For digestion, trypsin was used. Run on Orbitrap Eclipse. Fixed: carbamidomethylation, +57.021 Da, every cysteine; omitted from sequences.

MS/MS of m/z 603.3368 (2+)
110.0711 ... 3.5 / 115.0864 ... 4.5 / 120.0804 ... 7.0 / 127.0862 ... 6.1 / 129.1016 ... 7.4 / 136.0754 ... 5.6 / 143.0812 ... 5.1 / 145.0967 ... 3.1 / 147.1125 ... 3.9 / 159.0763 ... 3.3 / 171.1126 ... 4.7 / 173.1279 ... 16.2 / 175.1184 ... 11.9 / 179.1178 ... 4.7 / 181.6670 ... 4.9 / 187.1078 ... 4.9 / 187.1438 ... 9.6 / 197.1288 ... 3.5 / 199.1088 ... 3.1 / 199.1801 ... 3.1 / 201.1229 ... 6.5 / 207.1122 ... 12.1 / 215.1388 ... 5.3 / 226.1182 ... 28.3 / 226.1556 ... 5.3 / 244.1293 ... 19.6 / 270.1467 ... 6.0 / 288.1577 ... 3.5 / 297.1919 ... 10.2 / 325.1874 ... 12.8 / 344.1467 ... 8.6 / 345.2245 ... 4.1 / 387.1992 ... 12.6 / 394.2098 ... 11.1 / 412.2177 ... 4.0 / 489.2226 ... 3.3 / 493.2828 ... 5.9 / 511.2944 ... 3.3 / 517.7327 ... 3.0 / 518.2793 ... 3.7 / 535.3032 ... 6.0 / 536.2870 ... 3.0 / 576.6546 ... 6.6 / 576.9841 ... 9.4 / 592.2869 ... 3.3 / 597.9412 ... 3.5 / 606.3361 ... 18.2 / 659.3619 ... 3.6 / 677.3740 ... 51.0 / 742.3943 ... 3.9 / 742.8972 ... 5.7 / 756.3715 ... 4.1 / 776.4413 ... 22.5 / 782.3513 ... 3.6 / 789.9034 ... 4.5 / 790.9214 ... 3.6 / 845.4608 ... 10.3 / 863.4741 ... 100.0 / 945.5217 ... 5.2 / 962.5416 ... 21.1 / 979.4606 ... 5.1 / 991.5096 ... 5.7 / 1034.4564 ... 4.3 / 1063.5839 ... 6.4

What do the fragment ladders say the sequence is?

The precursor's neutral mass is 1204.659 Da, given m/z 603.3368 and charge 2+.

y ladder from the C-terminus, baseline water + proton = 19.018:
y1 175.1184: +156.1006 = R
y3 345.2245: +170.1061 = a gap that may be A + V, or G + L/I (this step gives no order)
y4 535.3032: +190.0787 = W(+3.99)
y5 606.3361: +71.0329 = A
y6 677.3740: +71.0379 = A
y7 776.4413: +99.0673 = V
y8 863.4741: +87.0328 = S
y9 962.5416: +99.0675 = V
y10 1063.5839: +101.0423 = T
The last y ion falls 142.08 short of MH+, which corresponds to a gap consistent with A + A

Beginning at a proton (1.007), read the b ions from the N-terminus:
b2 143.0812: +142.0739 = a gap consistent with A + A
b3 244.1293: +101.0481 = T

What the steps support is [gap 142.0739]TVSVAAW(kyn)[gap 170.1061]R; they leave the rest open.

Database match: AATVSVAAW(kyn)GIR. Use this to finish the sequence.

The gap of 142.0739 is AA, calculated 142.074.
The gap of 170.1061 is GI, calculated 170.106.
Calculated mass 1204.656 Da; observed 1204.659 Da.

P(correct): 0.90
Ions assigned: 175.1184 y1, 345.2245 y3, 535.3032 y4, 606.3361 y5, 677.3740 y6, 776.4413 y7, 863.4741 y8, 962.5416 y9, 1063.5839 y10, 143.0812 b2, 244.1293 b3, 845.4608 y8-H2O, 945.5217 y9-NH3, 226.1182 b3-H2O, 325.1874 b4-H2O, 412.2177 b5-H2O, 115.0864 a2, 171.1126 int(VA), 173.1279 int(TV-CO), 187.1078 int(VS), 201.1229 int(TV), 270.1467 int(TVS-H2O), 288.1577 int(TVS)